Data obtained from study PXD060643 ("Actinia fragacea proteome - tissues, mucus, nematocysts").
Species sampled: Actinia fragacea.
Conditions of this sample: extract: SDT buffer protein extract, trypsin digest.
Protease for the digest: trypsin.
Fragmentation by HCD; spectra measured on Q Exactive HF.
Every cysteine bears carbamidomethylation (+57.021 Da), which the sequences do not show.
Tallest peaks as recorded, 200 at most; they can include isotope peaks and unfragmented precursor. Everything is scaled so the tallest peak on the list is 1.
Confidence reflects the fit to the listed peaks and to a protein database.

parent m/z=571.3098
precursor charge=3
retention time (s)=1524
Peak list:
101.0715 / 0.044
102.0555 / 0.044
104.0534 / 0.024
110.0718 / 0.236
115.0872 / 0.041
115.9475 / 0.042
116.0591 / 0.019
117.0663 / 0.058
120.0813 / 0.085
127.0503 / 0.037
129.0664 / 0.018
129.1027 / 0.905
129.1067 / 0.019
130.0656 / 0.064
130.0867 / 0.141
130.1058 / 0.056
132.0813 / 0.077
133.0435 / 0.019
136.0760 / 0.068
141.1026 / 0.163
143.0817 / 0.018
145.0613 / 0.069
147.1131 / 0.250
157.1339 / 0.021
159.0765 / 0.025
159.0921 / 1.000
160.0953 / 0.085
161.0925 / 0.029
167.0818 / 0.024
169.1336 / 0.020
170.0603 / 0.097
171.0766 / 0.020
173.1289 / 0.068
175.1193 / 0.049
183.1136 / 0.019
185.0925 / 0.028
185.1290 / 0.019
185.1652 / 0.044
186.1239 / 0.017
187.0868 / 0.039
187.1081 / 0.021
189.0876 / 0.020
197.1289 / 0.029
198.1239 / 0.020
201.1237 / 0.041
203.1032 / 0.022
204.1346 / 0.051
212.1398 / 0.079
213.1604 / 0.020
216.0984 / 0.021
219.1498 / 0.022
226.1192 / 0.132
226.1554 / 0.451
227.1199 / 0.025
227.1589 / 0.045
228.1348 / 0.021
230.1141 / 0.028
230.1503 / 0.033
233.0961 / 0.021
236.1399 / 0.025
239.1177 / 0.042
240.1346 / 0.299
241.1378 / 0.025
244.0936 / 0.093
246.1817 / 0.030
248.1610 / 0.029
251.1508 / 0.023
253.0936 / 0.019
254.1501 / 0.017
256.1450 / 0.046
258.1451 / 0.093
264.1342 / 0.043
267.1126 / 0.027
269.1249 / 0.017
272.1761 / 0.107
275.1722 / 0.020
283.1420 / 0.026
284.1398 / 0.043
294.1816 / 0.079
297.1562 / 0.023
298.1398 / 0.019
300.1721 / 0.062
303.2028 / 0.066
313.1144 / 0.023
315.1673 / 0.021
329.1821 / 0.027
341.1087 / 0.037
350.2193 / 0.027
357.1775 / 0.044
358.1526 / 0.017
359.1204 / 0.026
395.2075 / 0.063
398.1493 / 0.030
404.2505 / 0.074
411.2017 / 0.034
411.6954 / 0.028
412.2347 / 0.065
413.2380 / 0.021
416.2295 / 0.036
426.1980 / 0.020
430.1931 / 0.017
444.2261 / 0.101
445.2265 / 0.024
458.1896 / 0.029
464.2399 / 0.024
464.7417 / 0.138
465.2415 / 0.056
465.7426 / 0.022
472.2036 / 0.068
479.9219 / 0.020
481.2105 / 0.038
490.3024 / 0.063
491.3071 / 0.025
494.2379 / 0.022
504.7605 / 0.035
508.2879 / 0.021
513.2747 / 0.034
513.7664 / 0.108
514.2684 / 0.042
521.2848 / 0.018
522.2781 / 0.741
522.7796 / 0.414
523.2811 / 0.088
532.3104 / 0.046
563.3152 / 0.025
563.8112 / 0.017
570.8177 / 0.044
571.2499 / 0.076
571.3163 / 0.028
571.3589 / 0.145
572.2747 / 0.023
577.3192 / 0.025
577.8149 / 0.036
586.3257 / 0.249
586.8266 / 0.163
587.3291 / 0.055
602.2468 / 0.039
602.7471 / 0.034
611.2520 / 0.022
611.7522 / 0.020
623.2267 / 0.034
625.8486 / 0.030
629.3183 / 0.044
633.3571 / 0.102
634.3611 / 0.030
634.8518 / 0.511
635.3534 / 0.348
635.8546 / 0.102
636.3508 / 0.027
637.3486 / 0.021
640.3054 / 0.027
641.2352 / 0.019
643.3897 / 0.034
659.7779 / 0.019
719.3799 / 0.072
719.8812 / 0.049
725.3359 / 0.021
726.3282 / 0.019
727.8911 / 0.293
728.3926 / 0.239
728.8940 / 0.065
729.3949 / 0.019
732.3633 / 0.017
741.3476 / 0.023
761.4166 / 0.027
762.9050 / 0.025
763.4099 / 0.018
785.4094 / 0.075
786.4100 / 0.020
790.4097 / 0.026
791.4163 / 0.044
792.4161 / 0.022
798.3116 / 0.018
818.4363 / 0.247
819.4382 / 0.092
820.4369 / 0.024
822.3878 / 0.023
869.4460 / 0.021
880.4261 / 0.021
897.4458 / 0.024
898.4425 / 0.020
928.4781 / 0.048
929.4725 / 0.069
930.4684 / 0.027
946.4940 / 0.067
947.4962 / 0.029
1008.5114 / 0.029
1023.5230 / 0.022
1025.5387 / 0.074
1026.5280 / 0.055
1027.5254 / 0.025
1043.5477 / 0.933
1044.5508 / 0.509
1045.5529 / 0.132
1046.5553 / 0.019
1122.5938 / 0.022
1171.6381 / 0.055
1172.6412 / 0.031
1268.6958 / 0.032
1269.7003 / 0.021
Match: GSIWPKPQGQTQTGVK
Confidence: 99%
Elemental formula: C76H122N22O23; Mass error: +1.3 ppm; Explained intensity: 71%; Backbone bonds with an ion: 14 of 15; Source protein: Beta-hexosaminidase (LOC116287940, A0A6P8HD84); Measured neutral mass: 1710.908 Da; Residues the ladder does not order: G1-S2
Fragment annotation: 147.1131 y1, 246.1817 y2, 303.2028 y3, 404.2505 y4, 532.3104 y5, 633.3571 y6, 761.4166 y7, 818.4363 y8, 946.4940 y9, 1043.5477 y10, 522.2781 y10 2+, 1171.6381 y11, 586.3257 y11 2+, 1268.6958 y12, 634.8518 y12 2+, 727.8911 y13 2+, 145.0613 b2, 258.1451 b3, 444.2261 b4, 129.1027 y1-H2O, 130.0867 y1-NH3, 928.4781 y9-H2O, 929.4725 y9-NH3, 464.7417 y9-H2O 2+, 1025.5387 y10-H2O, 1026.5280 y10-NH3, 513.2747 y10-H2O 2+, 513.7664 y10-NH3 2+, 577.3192 y11-H2O 2+, 577.8149 y11-NH3 2+, 625.8486 y12-H2O 2+, 719.3799 y13-NH3 2+, 127.0503 b2-H2O, 240.1346 b3-H2O, 117.0663 a2, 230.1503 a3, 416.2295 a4, 159.0765 int(TG), 173.1289 int(SI-CO), 183.1136 int(SI-H2O), 198.1239 int(PQ-CO), 201.1237 int(SI), 226.1192 int(PQ), 226.1554 int(PK), 230.1141 int(QT), 256.1450 int(WP-CO), 272.1761 int(IW-CO), 283.1420 int(PQG), 284.1398 int(WP), 300.1721 int(IW), 411.2017 int(PQGQ), 412.2347 int(WPK), 508.2879 int(PKPQG), 636.3508 int(PKPQGQ), 640.3054 int(PQGQTQ), 101.0715 immonium Q, 159.0921 immonium W, 160.0953 immonium W 13C, 227.1199 int(PQ) 13C, 227.1589 int(PK) 13C, 241.1378 b3-H2O 13C, 413.2380 int(WPK) 13C, 445.2265 b4 13C, 465.2415 y9-H2O 2+ 13C, 465.7426 y9-H2O 2+ 13C2, 514.2684 y10-NH3 2+ 13C, 522.7796 y10 2+ 13C, 523.2811 y10 2+ 13C2, 586.8266 y11 2+ 13C, 587.3291 y11 2+ 13C2, 634.3611 y6 13C, 635.3534 y12 2+ 13C, 635.8546 y12 2+ 13C2, 637.3486 int(PKPQGQ) 13C, 719.8812 y13-NH3 2+ 13C, 819.4382 y8 13C, 820.4369 y8 13C2, 930.4684 y9-NH3 13C, 947.4962 y9 13C, 1027.5254 y10-NH3 13C, 1044.5508 y10 13C, 1045.5529 y10 13C2, 1046.5553 y10 13C3, 1172.6412 y11 13C, 1269.7003 y12 13C
Looks chimeric with: NGWGVMVSHR, 2+, precursor 571.78. Ions: 175.1193 y1, 358.1526 b3, 629.3183 y5, 728.3926 y6, 785.4094 y7